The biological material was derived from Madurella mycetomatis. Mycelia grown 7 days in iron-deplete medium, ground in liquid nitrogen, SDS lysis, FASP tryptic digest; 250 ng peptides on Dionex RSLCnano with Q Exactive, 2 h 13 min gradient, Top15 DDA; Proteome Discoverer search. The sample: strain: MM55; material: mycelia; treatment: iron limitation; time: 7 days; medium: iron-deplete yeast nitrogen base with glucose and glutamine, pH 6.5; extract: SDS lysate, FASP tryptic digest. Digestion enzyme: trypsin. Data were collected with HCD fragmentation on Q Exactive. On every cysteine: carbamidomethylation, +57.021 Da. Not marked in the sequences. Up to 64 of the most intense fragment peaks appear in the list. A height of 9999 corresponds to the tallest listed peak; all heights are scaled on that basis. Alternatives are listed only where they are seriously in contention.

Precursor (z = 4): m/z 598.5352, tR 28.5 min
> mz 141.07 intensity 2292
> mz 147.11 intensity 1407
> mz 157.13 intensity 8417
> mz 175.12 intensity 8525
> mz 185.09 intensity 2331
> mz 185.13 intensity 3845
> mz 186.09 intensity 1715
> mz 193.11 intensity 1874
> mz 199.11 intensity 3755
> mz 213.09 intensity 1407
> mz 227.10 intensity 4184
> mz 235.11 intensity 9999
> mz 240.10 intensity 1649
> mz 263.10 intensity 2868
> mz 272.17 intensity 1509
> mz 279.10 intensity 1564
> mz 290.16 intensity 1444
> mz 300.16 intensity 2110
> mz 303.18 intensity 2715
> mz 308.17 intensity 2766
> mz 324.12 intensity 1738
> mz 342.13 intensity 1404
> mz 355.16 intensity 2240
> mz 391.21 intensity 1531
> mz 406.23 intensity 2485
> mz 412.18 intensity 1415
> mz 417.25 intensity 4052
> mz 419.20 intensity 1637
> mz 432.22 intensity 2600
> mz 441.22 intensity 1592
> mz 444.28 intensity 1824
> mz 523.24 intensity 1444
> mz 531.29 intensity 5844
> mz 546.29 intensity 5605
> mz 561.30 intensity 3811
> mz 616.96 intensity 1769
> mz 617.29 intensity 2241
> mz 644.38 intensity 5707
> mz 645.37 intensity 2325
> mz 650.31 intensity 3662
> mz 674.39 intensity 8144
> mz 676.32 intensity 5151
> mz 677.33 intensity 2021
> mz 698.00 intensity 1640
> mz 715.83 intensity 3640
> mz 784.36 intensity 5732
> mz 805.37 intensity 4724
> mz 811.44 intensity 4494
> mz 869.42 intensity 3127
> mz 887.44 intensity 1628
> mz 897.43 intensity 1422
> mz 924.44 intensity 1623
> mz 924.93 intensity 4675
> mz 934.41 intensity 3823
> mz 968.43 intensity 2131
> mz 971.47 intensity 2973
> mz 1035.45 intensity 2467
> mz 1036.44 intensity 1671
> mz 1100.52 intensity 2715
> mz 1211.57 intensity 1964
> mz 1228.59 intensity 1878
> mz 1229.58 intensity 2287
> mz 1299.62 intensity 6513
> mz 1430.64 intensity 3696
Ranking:
1. LADPEQGLHMAQECHKELER, 0.99
Share of listed intensity explained: 59%
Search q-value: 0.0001
Protein: Trehalose-phosphatase (MMYC01_201933, A0A175WCT4)
Protein positions: 819-838
Measured neutral mass: 2390.112 Da
Residues the ladder does not order: L1-A2, P4-Q6, G7-L8, L18-E19
Matched peaks:
  175.12 y1
  417.25 y3
  546.29 y4
  674.39 y5
  811.44 y6
  406.23 y6++
  971.47 y7
  1100.52 y8
  1228.59 y9
  1299.62 y10
  650.31 y10++
  1430.64 y11
  715.83 y11++
  784.36 y12++
  523.24 y12+++
  869.42 y14++
  698.00 y17+++
  185.13 b2
  300.16 b3
  1211.57 y9-NH3
  924.44 y15-H2O++
  924.93 y15-NH3++
  157.13 a2
  185.09 int. DP-CO
  186.09 int. QG
  199.11 int. PE-CO
  213.09 int. DP
  227.10 int. PE
  308.17 int. GLH
  324.12 int. DPE-H2O
  342.13 int. DPE
  355.16 int. PEQ
  412.18 int. PEQG
  1229.58 y9 M+1